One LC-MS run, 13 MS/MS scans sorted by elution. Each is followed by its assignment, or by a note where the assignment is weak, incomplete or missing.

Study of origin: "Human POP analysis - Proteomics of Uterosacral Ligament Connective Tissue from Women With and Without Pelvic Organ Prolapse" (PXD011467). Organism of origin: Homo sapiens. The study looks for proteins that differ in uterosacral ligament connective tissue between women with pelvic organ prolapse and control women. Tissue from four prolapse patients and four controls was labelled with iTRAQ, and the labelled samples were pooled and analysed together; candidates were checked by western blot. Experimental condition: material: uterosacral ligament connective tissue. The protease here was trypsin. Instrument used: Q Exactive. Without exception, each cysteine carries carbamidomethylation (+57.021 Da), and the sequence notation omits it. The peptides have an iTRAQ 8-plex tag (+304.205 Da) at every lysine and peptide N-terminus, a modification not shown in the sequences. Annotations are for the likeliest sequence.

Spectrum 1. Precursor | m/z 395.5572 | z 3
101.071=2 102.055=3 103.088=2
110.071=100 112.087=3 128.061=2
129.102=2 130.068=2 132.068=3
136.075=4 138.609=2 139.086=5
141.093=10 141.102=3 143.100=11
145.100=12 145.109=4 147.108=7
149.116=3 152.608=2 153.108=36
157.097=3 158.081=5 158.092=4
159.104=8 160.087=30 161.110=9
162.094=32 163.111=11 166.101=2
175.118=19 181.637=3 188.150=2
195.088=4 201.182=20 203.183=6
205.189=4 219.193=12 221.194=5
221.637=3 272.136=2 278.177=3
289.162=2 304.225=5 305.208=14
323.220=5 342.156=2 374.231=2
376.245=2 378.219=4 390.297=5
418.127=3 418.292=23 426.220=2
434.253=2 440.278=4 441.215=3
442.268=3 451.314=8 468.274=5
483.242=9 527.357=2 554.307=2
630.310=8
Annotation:
immonium H 110.071
immonium R-NH3 112.087
y1-NH3 158.092
y1 175.118
y2-NH3 272.136
y2 289.162
int HFG 342.156
a1 390.297
b1 418.292
y3 426.220
y4 483.242
a2 527.357
y5 630.310
Candidate sequences:
- LHFGHNR	99%

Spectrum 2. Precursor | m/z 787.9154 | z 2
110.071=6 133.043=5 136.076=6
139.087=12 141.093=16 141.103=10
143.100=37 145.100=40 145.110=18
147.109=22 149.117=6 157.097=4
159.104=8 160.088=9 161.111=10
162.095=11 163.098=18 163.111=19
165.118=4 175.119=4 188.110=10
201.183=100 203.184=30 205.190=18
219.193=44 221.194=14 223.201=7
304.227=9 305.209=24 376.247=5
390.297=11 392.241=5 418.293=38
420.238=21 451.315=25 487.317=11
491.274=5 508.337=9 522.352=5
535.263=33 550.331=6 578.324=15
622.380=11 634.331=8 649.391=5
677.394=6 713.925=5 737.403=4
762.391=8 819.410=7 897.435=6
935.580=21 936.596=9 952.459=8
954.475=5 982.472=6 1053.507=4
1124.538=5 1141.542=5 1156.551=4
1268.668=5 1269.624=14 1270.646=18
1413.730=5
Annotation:
immonium C(cam) 133.043
intact tag 305.209
a1 390.297
b1 418.293
y1 451.315
y2 508.337
a2 550.331
b2 578.324
y3 622.380
a3 649.391
b3 677.394
y4 737.403
b4-H2O 819.410
y5 897.435
b5 952.459
Candidate sequences:
- ICVCDNGK selected as M+1	99%

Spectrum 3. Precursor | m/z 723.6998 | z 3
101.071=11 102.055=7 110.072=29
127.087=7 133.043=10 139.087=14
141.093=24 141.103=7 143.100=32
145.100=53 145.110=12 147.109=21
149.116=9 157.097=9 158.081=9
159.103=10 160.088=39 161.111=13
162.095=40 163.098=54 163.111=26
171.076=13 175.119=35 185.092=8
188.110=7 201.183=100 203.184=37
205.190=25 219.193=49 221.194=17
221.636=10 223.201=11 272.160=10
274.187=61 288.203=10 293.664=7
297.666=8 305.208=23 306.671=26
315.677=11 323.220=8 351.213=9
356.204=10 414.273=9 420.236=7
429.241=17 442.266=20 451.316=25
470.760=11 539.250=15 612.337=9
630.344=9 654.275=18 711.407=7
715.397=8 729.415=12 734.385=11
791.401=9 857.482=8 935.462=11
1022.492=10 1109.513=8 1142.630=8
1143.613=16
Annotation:
immonium Q 101.071
immonium H 110.072
y1 175.119
b1^2 221.636
b2^2 272.160
y2 274.187
intact tag 305.208
b3-H2O^2 306.671
b3^2 315.677
b4-H2O^2 356.204
a1 414.273
b5-H2O^2 420.236
b5^2 429.241
b1 442.266
b6-H2O^2 470.760
b3-H2O 612.337
b3 630.344
b4-H2O 711.407
b4 729.415
y6 734.385
y7 791.401
b5 857.482
y9 935.462
y10 1022.492
y11 1109.513
Candidate sequences:
- HTSVQTTSSGSGPFTDVR selected as M+1	99%

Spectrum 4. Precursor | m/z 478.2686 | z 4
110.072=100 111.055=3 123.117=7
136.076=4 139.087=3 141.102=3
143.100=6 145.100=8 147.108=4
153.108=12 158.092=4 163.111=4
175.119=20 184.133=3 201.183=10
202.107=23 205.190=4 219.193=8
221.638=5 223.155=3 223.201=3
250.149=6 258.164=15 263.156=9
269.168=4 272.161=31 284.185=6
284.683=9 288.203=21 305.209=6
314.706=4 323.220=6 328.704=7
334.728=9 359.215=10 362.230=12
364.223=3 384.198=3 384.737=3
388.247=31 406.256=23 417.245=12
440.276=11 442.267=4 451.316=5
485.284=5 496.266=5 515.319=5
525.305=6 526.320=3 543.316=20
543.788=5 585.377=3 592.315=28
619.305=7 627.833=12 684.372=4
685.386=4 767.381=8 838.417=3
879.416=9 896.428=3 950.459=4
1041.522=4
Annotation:
y1-NH3 158.092
y1 175.119
y4^2 221.638
y5-H2O^2 263.156
y5^2 272.161
y2 288.203
intact tag 305.209
y6^2 328.704
y7^2 364.223
y4 442.267
y5-H2O 525.305
y5 543.316
b5 896.428
Candidate sequences:
- M(+15.99)EALMARGALTGPLR selected as M+3	40%
- MEALM(+15.99)ARGALTGPLR selected as M+3	20%
- another sequence or form	40%

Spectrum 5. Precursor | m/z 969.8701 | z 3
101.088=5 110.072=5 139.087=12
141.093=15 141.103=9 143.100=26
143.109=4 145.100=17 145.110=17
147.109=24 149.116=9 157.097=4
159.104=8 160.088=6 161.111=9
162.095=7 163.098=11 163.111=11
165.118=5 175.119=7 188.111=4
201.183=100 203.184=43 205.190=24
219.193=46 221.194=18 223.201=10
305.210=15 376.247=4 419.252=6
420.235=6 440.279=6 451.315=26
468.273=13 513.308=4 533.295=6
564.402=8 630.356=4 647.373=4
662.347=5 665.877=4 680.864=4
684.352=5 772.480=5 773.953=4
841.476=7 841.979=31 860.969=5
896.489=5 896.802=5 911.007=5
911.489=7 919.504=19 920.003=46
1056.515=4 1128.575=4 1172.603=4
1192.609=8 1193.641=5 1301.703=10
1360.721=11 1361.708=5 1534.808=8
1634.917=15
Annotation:
intact tag 305.210
a1 440.279
y1 451.315
b1 468.273
y2 564.402
b6^2 680.864
b3 684.352
y7^2 773.953
b6 1360.721
Candidate sequences:
- YSEKEDKYEEEIK selected as M+1	70%
- another sequence or form	30%

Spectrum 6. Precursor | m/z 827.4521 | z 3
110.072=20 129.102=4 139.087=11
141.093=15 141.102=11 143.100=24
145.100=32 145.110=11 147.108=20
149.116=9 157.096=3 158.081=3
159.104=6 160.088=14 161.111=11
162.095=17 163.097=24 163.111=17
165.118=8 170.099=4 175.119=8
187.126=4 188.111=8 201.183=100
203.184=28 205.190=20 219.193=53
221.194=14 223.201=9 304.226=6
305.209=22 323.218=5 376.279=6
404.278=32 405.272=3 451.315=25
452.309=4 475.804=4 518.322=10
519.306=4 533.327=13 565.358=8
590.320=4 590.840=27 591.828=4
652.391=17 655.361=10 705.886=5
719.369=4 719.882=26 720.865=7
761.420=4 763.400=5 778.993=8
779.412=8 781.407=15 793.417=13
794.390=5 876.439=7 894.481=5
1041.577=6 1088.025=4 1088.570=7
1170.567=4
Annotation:
intact tag 305.209
b1 404.278
y1 451.315
b2 518.322
b4^2 533.327
y2 565.358
b5^2 590.840
y3 652.391
b6^2 655.361
b7^2 719.882
b8^2 793.417
y6 1041.577
Candidate sequences:
- VNKDDEEFIESNK selected as M+1	99%

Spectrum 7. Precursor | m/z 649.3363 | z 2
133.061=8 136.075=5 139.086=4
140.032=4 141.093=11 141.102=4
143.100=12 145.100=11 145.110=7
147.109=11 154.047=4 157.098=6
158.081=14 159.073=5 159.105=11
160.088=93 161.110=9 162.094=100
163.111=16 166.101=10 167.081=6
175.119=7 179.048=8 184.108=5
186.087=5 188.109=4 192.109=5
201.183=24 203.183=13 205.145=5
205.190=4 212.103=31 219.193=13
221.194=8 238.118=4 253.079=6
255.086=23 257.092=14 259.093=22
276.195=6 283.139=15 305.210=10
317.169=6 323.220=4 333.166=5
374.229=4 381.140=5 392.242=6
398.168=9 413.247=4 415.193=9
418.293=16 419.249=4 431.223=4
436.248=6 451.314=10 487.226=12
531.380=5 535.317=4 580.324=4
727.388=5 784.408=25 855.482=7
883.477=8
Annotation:
y1 133.061
y2-H2O 186.087
intact tag 305.210
b1 392.242
y4-NH3 398.168
y4 415.193
b3 580.324
b4 727.388
b5 784.408
a6 855.482
b6 883.477
Candidate sequences:
- STSFGVPNAN	75%
- another sequence or form	25%

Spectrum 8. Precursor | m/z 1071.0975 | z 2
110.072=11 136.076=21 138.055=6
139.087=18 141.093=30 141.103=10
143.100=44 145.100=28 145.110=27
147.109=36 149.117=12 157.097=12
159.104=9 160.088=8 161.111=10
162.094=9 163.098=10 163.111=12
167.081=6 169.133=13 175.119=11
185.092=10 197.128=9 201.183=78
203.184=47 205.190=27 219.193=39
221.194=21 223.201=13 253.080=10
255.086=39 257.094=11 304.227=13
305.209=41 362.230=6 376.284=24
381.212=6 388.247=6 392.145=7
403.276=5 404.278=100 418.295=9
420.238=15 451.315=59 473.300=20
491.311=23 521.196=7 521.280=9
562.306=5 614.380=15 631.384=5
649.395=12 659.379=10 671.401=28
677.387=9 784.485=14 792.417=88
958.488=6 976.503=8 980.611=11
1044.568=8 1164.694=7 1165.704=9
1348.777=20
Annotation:
immonium Y 136.076
a1 376.284
int PSPV 381.212
b1 404.278
y1 451.315
b2-H2O 473.300
b2 491.311
y2 614.380
a3 649.395
b3-H2O 659.379
y3 671.401
b3 677.387
y4 784.485
b4 792.417
b6-H2O 958.488
b6 976.503
y6 980.611
y8 1164.694
y8 13C 1165.704
y10 1348.777
Candidate sequences:
- VSWDPSPSPVLGYK selected as M+1	99%

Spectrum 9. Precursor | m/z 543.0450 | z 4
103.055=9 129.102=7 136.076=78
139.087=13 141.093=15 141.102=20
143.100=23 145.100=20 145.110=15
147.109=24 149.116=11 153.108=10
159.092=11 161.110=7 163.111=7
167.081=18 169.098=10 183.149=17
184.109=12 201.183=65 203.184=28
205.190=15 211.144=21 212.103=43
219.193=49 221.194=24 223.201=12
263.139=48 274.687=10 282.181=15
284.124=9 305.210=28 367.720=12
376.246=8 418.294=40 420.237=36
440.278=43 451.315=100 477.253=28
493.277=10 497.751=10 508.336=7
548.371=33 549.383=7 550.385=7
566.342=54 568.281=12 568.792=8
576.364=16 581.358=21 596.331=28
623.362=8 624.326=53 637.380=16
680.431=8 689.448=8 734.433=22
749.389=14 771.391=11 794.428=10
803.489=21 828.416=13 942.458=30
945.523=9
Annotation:
int PLA 282.181
int PAD 284.124
intact tag 305.210
y4^2 367.720
b1 420.237
y1 451.315
int PLAPN 493.277
y2 566.342
a3 596.331
b3 624.326
y3 637.380
y4 734.433
b4 771.391
b5 828.416
b6 942.458
y6 945.523
Candidate sequences:
- DGFFGNPLAPNPADK selected as M+1	99%

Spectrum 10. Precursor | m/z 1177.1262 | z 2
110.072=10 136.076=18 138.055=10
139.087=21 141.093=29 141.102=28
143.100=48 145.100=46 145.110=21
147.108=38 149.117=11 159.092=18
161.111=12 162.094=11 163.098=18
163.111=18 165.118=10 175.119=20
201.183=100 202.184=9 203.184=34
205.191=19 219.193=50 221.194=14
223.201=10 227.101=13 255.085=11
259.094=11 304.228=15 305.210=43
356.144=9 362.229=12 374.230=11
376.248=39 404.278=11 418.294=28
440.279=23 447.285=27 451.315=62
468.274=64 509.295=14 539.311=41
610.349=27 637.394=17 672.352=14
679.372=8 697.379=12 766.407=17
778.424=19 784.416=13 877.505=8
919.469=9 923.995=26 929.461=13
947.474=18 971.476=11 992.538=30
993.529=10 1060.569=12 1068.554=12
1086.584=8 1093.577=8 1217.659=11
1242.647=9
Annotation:
immonium Y 136.076
immonium W 159.092
intact tag 305.210
int PEQ(+0.98) 356.144
a1 440.279
y1 451.315
b1 468.274
b2 539.311
b3 610.349
y2 637.394
b4-H2O 679.372
b4 697.379
b5-H2O 766.407
b5 784.416
b6-H2O 929.461
b6 947.474
y5 992.538
b7 1060.569
y6 1093.577
b9-H2O 1242.647
Candidate sequences:
- YAASSYLSLTPEQ(+0.98)WK	95%

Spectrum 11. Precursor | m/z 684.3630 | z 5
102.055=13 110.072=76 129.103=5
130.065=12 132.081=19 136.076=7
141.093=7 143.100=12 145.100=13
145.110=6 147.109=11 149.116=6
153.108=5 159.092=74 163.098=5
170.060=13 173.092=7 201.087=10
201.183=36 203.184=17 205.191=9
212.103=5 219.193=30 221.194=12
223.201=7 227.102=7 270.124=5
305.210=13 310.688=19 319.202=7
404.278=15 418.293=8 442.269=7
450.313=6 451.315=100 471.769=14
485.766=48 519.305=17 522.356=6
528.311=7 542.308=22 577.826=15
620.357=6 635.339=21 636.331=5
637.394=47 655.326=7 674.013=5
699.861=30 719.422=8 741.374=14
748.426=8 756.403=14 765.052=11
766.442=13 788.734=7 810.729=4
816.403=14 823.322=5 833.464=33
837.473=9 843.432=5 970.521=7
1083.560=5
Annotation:
immonium E 102.055
immonium H 110.072
immonium W 159.092
int AT 173.092
int AE 201.087
intact tag 305.210
y2-NH3^2 310.688
y2^2 319.202
b1 404.278
y1 451.315
b6^2 485.766
b2 519.305
b7^2 542.308
b8^2 577.826
b3 620.357
b9^2 635.339
y2 637.394
b16^3 674.013
b10^2 699.861
b4 719.422
b18^3 741.374
y3-H2O 748.426
b11^2 756.403
b19^3 765.052
y3 766.442
b20^3 788.734
b5 833.464
y4 837.473
b6 970.521
Candidate sequences:
- VDTVNHLADELINSGHSDAATIAEWK selected as M+3	95%

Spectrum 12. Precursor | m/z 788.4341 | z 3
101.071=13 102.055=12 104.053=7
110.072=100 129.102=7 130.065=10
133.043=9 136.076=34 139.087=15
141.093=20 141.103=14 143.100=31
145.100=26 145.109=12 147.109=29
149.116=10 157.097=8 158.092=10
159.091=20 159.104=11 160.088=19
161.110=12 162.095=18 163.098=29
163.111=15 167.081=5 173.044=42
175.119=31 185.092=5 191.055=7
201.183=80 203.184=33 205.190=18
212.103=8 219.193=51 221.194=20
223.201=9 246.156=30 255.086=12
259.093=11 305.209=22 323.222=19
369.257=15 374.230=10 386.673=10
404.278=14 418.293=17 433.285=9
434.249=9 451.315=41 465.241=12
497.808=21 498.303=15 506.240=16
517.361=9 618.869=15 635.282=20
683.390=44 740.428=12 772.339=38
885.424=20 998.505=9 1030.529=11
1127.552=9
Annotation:
immonium Q 101.071
immonium E 102.055
immonium M 104.053
immonium H 110.072
y1-NH3 158.092
y1 175.119
y2 246.156
b1^2 369.257
y6^2 386.673
b2^2 433.285
b3^2 497.808
y4 506.240
b5^2 618.869
y5 635.282
b6^2 683.390
y6 772.339
y7 885.424
y8 998.505
y9 1127.552
Candidate sequences:
- KQELEEILHEMEAR	90%

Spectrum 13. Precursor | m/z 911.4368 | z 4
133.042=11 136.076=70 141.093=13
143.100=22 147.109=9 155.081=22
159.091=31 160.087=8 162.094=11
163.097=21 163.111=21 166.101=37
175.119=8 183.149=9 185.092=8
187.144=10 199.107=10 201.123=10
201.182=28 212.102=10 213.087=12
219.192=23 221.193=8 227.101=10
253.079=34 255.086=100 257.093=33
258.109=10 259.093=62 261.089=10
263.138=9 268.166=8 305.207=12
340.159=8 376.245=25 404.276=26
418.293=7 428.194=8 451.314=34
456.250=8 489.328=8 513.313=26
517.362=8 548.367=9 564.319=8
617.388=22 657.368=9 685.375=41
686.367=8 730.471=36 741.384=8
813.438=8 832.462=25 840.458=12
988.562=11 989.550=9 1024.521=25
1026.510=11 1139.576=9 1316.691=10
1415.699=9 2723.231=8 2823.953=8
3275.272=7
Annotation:
immonium C(cam) 133.042
immonium W 159.091
y1 175.119
b1 376.245
b2 489.328
b4 617.388
y6 685.375
b5 730.471
y9 1024.521
Candidate sequences:
- ALGALVDNCAPGLCPDWEAWDPNQPVENAR selected as M+3	50%
- ALGALVDN(+0.98)CAPGLCPDWEAWDPNQPVENAR selected as M+2	5%
- another sequence or form	45%